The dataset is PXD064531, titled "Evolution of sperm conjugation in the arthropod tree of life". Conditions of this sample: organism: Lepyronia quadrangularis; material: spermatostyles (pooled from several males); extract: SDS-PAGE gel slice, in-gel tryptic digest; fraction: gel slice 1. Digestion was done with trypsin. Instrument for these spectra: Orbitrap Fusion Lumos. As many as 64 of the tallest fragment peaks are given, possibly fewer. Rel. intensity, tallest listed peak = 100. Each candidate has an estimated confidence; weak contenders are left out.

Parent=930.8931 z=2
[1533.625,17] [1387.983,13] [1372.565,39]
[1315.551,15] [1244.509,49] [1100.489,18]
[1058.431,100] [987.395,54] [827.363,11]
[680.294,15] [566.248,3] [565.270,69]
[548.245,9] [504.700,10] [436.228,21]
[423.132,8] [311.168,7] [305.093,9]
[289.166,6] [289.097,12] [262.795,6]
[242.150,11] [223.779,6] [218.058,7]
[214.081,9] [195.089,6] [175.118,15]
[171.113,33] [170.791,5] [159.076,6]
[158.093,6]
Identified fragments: y1 (175.12) | y3 (436.23) | y4 (565.27) | y5 (680.29) | y6 (827.36) | y7 (987.40) | y8 (1058.43) | y9 (1244.51) | y10 (1315.55) | y11 (1372.57) | b2 (171.11) | b3 (242.15) | y1-NH3 (158.09) | y4-NH3 (548.25) | b4-H2O (311.17) | internal AS (159.08) | internal C(+57.02)G (218.06) | internal C(+57.02)GA (289.10) | internal C(+57.02)FD (423.13)
Sequence: GLASC(+57.02)GAWAC(+57.02)FDEFNR (0.99)
Modifications: carbamidomethylation on C5 and carbamidomethylation on C10
Share of listed intensity explained: 82%
Bond coverage: 12 of 15
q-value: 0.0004
Source protein: AAA+ ATPase domain-containing protein (g.36594, A0A1B6F584)
Location: 313-328
Neutral mass: 1859.772 Da
Order taken from the database: G1-L2, S4-C5, F14-N15